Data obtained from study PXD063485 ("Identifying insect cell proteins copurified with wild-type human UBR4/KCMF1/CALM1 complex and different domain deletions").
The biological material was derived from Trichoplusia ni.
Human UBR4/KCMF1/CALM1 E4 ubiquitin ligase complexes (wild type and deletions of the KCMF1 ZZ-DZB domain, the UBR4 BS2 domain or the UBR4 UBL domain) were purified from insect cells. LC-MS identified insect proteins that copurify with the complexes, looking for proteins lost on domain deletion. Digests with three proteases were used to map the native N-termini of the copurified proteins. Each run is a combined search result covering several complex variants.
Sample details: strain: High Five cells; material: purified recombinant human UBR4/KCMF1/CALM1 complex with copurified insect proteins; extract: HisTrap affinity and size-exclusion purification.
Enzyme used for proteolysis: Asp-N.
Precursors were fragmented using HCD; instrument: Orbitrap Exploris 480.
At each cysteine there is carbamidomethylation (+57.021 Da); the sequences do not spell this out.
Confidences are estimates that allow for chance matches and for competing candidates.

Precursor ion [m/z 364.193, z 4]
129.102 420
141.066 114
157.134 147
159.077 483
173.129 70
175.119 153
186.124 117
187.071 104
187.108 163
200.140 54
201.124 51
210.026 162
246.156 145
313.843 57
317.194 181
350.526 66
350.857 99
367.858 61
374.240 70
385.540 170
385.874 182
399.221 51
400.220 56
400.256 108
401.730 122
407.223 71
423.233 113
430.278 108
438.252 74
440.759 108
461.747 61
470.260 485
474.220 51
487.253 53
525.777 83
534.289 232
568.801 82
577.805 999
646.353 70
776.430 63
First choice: DALSQHRSELAAR 99%
Elemental formula: C59H100N22O21 | Monoisotopic mass: 1452.7433 Da | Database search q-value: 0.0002 | Protein match: Rho-associated protein kinase let-502 (LOC113493196, A0A7E5VF05) | Order not fixed by the main ion series: D1-A2, S8-E9
Annotation: 159.077 = a2+ | 173.129 = LS-CO internal | 175.119 = y1+ | 187.071 = b2+ | 201.124 = LS internal | 246.156 = y2+ | 313.843 = y8+++ | 317.194 = y3+ | 385.540 = y10+++ | 385.874 = y10+++ isotope | 400.220 = ALSQ internal | 401.730 = y7++ | 423.233 = y11+++ | 430.278 = y4+ | 461.747 = y8-NH3++ | 470.260 = y8++ | 525.777 = y9-NH3++ | 534.289 = y9++ | 568.801 = y10-H2O++ | 577.805 = y10++ | 646.353 = y6+